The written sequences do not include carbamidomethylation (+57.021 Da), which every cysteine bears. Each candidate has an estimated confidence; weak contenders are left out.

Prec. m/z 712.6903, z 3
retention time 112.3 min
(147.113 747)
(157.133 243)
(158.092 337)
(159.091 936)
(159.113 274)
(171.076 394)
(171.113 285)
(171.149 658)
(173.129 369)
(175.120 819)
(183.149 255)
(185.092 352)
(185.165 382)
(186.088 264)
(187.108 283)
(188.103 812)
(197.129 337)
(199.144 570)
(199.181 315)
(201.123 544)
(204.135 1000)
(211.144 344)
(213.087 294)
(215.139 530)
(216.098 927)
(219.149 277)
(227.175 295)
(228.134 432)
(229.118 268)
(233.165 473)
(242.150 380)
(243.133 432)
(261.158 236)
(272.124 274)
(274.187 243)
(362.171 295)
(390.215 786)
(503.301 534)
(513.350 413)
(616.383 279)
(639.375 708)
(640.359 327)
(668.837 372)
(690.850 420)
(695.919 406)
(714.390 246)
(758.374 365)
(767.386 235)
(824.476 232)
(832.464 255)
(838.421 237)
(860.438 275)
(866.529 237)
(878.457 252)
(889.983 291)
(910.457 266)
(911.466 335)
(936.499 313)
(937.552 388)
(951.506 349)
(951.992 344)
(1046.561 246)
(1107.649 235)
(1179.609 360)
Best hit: NTTTSVQDEFM[+15.9949]HLLLWGK
Confidence: strong
Elemental formula: C95H146N24O30S; Intensity explained: 29%; Protein's organism: Homo sapiens; Observed mass: 2135.049 Da
Identified fragments: 147.11 (y1), 159.09 (immonium W), 187.11 (y2-17), 188.10 (a2), 204.14 (y2), 216.10 (b2), 390.22 (y3), 503.30 (y4), 616.38 (y5), 758.37 (y12-17^2), 866.53 (y7), 878.46 (y15-64^2), 910.46 (y15^2)

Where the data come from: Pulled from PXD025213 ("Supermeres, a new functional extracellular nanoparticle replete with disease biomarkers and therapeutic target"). Source species: Homo sapiens. Proteolysis: trypsin. Instrument: Q Exactive Plus; fragmentation: HCD.